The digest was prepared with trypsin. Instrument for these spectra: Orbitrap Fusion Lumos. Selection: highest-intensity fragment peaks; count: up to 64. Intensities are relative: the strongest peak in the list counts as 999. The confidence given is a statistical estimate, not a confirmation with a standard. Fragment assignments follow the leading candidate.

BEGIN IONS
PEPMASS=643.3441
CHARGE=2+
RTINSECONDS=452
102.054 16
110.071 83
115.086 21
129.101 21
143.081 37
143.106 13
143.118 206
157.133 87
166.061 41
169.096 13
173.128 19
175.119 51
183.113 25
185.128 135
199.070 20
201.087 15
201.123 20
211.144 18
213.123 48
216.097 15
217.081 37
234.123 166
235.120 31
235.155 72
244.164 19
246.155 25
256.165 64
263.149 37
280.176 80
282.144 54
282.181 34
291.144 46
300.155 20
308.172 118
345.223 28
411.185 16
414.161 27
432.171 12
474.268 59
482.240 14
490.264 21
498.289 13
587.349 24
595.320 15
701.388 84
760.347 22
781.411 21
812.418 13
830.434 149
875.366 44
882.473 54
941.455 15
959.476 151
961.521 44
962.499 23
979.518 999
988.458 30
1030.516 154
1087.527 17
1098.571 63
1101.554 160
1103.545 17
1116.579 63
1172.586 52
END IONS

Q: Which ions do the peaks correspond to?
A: {"175.119": "y1", "246.155": "y2", "345.223": "y3", "474.268": "y4", "587.349": "y5", "701.388": "y6", "830.434": "y7", "959.476": "y8", "1030.516": "y9", "1101.554": "y10", "1172.586": "y11", "185.128": "b2", "256.165": "b3", "812.418": "b8", "941.455": "b9", "157.133": "a2", "282.144": "internal-EVA-H2O", "300.155": "internal-EVA", "102.054": "immonium E"}

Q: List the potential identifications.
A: {"LAAAEENIEVAR": 0.99}

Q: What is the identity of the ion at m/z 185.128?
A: The ion b2 accounts for m/z 185.128: the first 2 residues (LA), charge 1+.

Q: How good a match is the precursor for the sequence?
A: Compared with the calculated m/z (643.3410), the error amounts to +4.9 ppm.

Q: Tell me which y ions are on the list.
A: y1, y2, y3, y4, y5, y6, y7, y8, y9, y10 and y11.

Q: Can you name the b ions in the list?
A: b2, b3, b8 and b9.